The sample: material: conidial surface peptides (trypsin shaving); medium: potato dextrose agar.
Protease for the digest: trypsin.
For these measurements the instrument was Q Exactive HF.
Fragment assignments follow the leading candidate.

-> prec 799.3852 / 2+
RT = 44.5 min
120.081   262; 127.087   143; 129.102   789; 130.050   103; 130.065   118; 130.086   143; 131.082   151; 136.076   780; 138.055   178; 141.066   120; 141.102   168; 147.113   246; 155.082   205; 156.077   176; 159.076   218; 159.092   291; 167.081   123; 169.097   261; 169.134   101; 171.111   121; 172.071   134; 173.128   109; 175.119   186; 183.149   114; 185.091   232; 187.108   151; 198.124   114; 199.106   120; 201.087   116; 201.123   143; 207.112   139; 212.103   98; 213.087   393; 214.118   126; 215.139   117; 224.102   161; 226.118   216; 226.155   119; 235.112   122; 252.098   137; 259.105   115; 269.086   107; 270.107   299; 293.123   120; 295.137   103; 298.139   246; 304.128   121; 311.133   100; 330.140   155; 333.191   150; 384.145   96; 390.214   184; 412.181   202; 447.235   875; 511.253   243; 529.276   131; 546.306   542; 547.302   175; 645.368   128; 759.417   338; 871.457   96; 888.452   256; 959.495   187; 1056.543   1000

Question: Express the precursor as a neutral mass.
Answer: The m/z less the proton mass (1.00728), all multiplied by 2, is 1596.756 Da.

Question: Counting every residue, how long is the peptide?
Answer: Residue count: 16.

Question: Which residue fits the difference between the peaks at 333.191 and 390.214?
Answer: The residue mass of glycine (G) is 57.021, which matches the gap of 57.023.

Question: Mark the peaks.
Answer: y1 +K = 147.113; y2 +W = 333.191; y3 +G = 390.214; y4 +G = 447.235; y5 +V = 546.306; y6 +V = 645.368; y7 +N = 759.417; y8 +E = 888.452; y9 +A = 959.495; y10 +P = 1056.543; b2 +AS = 159.076; b4 +NG = 330.140; y1-H2O = 129.102; y1-NH3 = 130.086; y5-NH3 = 529.276; b2-H2O = 141.066; a2 = 131.082; internal VGG = 214.118; internal SNG = 259.105; internal GPD = 270.107; internal PAE = 298.139; internal PAEN = 412.181; internal PAENV = 511.253; W immonium = 159.092

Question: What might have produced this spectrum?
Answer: ASNGPDPAENVVGGWK 99%

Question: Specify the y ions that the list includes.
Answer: y1, y2, y3, y4, y5, y6, y7, y8, y9 and y10.

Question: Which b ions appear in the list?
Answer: b2 and b4.

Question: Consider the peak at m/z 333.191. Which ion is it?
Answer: The peak at m/z 333.191 is the ion y2, which here means the last 2 residues (WK), charge 1+.